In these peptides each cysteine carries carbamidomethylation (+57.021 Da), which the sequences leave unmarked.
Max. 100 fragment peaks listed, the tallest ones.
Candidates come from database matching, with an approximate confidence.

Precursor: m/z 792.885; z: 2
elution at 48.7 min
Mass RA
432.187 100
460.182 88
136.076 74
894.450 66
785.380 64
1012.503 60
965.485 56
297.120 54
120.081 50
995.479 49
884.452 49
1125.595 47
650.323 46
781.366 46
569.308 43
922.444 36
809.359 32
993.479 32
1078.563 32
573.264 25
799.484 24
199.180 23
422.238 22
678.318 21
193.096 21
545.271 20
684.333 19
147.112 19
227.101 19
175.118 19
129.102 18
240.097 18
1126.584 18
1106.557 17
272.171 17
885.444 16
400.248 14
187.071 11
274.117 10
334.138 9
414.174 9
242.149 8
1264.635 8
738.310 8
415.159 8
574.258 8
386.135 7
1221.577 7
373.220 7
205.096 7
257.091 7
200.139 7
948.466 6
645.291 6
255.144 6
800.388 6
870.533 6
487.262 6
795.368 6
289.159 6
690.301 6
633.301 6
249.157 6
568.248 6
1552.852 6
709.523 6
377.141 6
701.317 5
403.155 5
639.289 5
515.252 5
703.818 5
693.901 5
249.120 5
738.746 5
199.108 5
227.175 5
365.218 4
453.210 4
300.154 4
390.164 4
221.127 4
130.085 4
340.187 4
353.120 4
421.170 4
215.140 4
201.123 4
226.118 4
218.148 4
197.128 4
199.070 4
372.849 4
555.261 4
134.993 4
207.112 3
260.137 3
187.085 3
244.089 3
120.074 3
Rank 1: [-17.0265]-QQGYLQVTDFGFAK
Match probability: 0.50
Other candidates: [-17.0265]-QQGYIQVTDFGFAK (0.50)
I/L variants: identical fragment masses.
Precursor neutral mass: 1583.755 Da
Ion assignments (first sequence):
imm. F	120.081
y1-H2O	129.102
y1-NH3	130.085
imm. Y	136.076
y1	147.112
y2-H2O	200.139
y2-NH3	201.123
internal FG	205.096
y2	218.148
b2	240.097
internal LQ	242.149
b3	297.120
y3	365.218
internal TDFG	421.170
y4	422.238
a4	432.187
b4	460.182
a5	545.271
b5-H2O	555.261
y5	569.308
b5	573.264
y6	684.333
b6	701.317
y7	785.380
b7	800.388
y8	884.452
y9-NH3	995.479
y9	1012.503
y10	1125.595

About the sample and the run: The sample comes from Homo sapiens. Fragmentation | HCD.